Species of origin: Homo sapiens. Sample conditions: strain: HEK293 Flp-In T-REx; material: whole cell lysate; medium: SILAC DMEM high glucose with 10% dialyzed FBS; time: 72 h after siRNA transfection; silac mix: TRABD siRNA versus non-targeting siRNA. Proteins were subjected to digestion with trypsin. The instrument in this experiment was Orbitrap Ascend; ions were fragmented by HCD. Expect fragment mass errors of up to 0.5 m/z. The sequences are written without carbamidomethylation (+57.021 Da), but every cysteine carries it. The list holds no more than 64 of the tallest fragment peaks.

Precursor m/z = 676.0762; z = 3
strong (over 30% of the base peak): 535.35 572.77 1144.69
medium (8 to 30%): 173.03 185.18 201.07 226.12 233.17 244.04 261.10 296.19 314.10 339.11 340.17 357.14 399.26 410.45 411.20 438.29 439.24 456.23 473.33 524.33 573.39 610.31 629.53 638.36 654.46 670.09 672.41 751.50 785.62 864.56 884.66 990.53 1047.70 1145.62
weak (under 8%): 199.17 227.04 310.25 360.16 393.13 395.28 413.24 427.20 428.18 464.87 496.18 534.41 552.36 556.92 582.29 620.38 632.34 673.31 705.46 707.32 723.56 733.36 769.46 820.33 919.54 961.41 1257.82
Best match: QDLVISLLPYVLHPLVAK(+8.01), 0.99
Formula: C91[13C]6H160N20[15N]2O24
Calculated mass: 2025.2118 Da
Error: -2.5 ppm
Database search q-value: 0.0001
Protein match: Alpha-aminoadipic semialdehyde synthase, mitochondrial (AASS, Q9UDR5)
Protein positions: 547-564
Peak assignments:
y2: 226.12
y4: 438.29
y5: 535.35
y6: 672.41
y7: 785.62
y8: 884.66
y9: 1047.70
y10: 1144.69
y10 2+: 572.77
y11: 1257.82
y11 2+: 629.53
b2: 244.04
b3: 357.14
b4: 456.23
b7: 769.46
y6-H2O: 654.46
y11-H2O 2+: 620.38
b3-H2O: 339.11
b3-NH3: 340.17
b5-NH3: 552.36
b6-H2O: 638.36
b7-H2O: 751.50
b8-H2O: 864.56
y9 2+ or y14 3+: 524.33
parent-H2O 3+: 670.09
y6 13C: 673.31
y10 13C: 1145.62